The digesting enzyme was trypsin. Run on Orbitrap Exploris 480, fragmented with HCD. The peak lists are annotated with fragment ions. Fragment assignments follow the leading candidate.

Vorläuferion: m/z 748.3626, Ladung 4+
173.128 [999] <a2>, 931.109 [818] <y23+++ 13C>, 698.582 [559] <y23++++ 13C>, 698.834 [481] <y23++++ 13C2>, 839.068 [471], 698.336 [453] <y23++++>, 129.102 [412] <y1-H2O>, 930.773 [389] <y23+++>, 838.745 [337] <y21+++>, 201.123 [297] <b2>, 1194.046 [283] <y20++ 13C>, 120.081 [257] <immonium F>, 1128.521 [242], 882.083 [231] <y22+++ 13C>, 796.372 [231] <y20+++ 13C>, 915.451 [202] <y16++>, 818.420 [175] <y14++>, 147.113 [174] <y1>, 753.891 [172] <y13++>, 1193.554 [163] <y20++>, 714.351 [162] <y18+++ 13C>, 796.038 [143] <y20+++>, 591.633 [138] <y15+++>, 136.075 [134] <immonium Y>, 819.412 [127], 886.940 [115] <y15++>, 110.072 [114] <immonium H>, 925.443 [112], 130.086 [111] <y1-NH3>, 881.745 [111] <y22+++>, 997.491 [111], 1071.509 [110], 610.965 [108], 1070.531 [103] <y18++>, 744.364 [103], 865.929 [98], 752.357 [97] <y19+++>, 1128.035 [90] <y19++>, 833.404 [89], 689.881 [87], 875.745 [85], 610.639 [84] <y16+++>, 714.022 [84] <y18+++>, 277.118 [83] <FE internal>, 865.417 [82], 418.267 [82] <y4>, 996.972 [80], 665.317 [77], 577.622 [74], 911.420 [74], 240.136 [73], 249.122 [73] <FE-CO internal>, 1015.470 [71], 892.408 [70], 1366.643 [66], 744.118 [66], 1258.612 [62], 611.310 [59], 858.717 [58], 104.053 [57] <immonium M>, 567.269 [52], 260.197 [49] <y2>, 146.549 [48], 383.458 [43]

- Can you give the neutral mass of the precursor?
  Result 2989.421 Da; calc: (m/z − 1.00728) × 4.

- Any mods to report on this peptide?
  No modifications to list.

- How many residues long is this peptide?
  25 residues long.

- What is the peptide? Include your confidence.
  SIFEKMDFYGHEELVFARDEETGLK [very high]